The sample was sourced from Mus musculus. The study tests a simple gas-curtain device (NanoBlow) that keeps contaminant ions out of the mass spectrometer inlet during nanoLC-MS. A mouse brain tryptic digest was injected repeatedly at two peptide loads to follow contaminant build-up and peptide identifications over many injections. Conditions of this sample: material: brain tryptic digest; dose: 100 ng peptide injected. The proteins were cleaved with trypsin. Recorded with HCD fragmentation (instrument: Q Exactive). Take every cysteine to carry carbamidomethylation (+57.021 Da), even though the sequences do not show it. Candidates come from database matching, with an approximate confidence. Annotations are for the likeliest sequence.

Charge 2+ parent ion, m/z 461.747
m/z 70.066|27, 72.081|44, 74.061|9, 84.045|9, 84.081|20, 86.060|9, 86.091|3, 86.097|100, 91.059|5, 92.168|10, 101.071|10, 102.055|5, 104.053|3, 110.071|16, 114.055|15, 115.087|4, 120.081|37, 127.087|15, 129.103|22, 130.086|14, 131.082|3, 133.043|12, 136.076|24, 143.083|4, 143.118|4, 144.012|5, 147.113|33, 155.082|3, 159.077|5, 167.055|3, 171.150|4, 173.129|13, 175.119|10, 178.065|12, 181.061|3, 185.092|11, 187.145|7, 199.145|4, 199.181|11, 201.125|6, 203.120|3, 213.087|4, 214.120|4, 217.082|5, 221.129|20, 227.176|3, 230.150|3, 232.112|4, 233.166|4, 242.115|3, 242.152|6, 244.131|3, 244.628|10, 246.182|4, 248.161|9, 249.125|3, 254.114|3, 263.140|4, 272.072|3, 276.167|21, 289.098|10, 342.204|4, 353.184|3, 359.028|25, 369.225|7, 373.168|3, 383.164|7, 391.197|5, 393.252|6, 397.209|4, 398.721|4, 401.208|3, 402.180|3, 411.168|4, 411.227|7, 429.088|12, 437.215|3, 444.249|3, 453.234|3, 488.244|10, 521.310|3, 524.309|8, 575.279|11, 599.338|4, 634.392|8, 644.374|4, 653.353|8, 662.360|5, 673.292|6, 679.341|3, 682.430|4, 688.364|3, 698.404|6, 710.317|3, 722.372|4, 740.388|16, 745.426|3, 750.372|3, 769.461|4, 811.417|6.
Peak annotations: 147.113 = y1+; 246.182 = y2+; 393.252 = y3+; 521.310 = y4+; 634.392 = y5+; 289.098 = b2+; 402.180 = b3+; 129.103 = y1-H2O+; 130.086 = y1-NH3+; 745.426 = y6-NH3+; 272.072 = b2-NH3+; 133.043 = a1+; 453.234 = precursor-NH3++; 72.081 = imm(V); 84.045 = imm(Q-NH3); 84.081 = imm(K-NH3); 86.097 = imm(L/I); 101.071 = imm(Q); 120.081 = imm(F)
First choice: CQLQFVK, 95%
Modified residues: only the fixed ones
Chemical formula: C41H67N11O11S
Intensity explained: 38%
Bond coverage: 5 of 6
Precursor neutral mass: 921.479 Da
Apparently also in the isolation window: LIDKEVISPDTR (3+, m/z 462.59): 175.119 = y1+; 227.176 = b2+; 276.167 = y2+; 342.204 = b3+; 391.197 = y3+; 488.244 = y4+; 575.279 = y5+; 599.338 = b5+; 688.364 = y6+